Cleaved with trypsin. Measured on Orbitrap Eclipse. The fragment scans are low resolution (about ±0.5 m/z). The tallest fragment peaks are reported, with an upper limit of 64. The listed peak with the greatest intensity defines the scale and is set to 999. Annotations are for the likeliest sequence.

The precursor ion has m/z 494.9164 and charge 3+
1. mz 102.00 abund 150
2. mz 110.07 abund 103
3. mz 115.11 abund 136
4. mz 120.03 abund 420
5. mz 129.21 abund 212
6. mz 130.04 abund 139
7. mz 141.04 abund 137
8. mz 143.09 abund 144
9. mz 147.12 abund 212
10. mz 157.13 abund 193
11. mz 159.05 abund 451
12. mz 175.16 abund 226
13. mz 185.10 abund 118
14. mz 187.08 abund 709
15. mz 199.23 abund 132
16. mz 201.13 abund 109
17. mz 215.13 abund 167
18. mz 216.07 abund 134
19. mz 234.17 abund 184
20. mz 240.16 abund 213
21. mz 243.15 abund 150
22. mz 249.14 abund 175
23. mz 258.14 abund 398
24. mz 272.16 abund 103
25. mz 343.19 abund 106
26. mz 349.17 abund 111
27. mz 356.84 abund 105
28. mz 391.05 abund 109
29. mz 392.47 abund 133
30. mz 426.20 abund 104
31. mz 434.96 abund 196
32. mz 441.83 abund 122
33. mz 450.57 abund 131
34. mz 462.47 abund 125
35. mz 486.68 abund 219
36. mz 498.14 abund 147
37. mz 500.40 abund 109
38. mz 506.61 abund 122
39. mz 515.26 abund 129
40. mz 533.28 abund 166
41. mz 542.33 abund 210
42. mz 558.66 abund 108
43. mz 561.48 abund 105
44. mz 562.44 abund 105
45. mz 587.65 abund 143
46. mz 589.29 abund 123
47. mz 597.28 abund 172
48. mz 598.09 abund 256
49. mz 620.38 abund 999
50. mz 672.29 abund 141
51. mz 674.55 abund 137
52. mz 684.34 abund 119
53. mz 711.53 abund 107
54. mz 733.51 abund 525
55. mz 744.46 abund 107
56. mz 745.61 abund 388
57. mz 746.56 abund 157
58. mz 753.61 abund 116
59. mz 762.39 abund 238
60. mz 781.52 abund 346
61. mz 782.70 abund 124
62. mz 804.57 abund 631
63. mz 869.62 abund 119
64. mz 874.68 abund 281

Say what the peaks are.
120.03 → immonium F
781.52 → y6
175.16 → y1
542.33 → y10(2+)
434.96 → y7(2+) or b10-18(2+)
157.13 → y1-18
597.28 → y4 or b7-18
143.09 → b2
115.11 → a2
782.70 → y6 iso1
684.34 → y5
272.16 → b3

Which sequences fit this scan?
AAEQAGSSPSFFKR
Confidence: confident
Close rivals: -

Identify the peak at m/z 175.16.
The ion observed at m/z 175.16 is y1. It represents the last residue (R), charge 1+.

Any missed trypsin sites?
Yes: after K13 (1 in all).

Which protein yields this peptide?
Mitochondrial inner membrane translocase subunit TIM17, putative (TGME49_312220, S8EUJ4), residues 162 to 175.

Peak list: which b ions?
b2 and b3.